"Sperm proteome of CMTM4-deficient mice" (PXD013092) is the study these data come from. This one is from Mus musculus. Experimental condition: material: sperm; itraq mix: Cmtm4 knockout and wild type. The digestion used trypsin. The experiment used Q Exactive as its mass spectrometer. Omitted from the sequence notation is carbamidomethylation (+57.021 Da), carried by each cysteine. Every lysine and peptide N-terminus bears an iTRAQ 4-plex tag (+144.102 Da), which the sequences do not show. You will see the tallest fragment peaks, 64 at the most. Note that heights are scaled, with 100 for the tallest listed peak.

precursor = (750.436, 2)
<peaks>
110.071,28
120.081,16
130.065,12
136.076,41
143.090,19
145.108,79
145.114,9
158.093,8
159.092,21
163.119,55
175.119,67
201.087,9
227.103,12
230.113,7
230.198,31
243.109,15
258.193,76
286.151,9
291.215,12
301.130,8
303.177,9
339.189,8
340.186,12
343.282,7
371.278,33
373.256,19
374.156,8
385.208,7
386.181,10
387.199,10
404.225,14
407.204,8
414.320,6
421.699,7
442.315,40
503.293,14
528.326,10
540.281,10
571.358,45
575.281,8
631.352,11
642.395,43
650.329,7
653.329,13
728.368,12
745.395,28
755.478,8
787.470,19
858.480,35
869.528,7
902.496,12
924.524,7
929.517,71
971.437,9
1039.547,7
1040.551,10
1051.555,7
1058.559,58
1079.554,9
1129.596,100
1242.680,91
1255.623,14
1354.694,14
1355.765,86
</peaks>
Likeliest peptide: LLAEALNQVTQR
Match confidence: 99%
Modifications: only the fixed ones
Elemental formula: C62[13C]3H114N19[15N]O20
Intensity explained: 64%
Backbone bonds with an ion: 11 of 11
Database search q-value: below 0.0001
Source protein: Protein kinase C delta type (Prkcd, P28867)
Neutral mass: 1498.857 Da
Peak assignments: y10 (1129.596) | y11 (1242.680) | intact tag (145.108) | b1 (258.193) | y8 (929.517) | y1 (175.119) | y9 (1058.559) | b4 (571.358) | b5 (642.395) | b3 (442.315) | y7 (858.480) | b2 (371.278) | a1 (230.198) | y6 (745.395) | NQ internal (243.109) | y4 (503.293) | y3 (404.225) | y6-17 (728.368) | y5 (631.352) | y3-17 (387.199) | y9-18 (1040.551) | y2 (303.177) | y2-17 (286.151) | AE internal (201.087) | b6 (755.478) | y1-17 (158.093) | LAEA internal (385.208) | TQ internal (230.113) | a2 (343.282) | b7 (869.528) | a3 (414.320)